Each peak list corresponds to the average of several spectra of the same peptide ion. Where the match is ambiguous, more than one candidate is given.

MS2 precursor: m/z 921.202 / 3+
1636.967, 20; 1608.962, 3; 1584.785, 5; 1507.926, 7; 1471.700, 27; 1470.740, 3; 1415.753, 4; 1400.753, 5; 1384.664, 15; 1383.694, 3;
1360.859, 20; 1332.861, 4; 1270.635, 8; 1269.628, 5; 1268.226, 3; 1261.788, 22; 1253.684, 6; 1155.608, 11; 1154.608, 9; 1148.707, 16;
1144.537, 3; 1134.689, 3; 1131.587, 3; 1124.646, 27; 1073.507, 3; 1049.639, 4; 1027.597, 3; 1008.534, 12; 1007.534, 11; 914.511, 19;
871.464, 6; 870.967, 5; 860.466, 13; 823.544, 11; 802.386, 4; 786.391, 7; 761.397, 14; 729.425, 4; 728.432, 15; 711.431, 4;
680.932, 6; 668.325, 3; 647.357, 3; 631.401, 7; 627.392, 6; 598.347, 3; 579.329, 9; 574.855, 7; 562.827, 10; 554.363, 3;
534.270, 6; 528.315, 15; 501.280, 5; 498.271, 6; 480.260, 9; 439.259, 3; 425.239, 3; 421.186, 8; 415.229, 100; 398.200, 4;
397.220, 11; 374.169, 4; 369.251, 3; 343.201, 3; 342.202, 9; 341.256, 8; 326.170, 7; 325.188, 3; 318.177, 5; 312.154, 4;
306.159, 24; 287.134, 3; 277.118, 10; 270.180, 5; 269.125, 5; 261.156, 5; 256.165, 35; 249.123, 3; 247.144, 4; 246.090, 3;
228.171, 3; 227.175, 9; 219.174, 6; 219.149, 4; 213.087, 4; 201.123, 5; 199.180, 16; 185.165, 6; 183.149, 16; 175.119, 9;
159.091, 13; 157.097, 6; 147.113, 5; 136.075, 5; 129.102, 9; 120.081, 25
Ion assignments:
147.113 y1
261.156 y2
318.177 y3
415.229 y4
528.315 y5
728.432 y7
914.511 y8
1027.597 y9
1124.646 y10
562.827 y10++
1253.684 y11
1400.753 y12
1268.226 y22++
227.175 b2
342.202 b3
129.102 y1-H2O
397.220 y4-H2O
398.200 y4-NH3
199.180 a2
269.125 PGN internal
326.170 PEV internal
374.169 FEP internal
439.259 PEVL internal
498.271 PLWT internal
120.081 imm(F)
159.091 imm(W)
343.201 b3 M+1
729.425 y7 M+1
Best match: LIDVLLR(+0.98)PEVLVFEPLWTVIPGNK (98%)
Modifications: citrullination on R7
Molecular formula: C133H213N29O34
Calculated monoisotopic mass: 2760.5830 Da
Backbone bonds with an ion: 13 of 23
Protein: Bifunctional glutathionylspermidine synthetase/amidase (gss, P0AES0)
Protein positions: 475-498
Species: Escherichia coli
Order not fixed by the main ion series: V4-V12, T18-V19

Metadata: Origin (species): Escherichia coli. These are HCD spectra.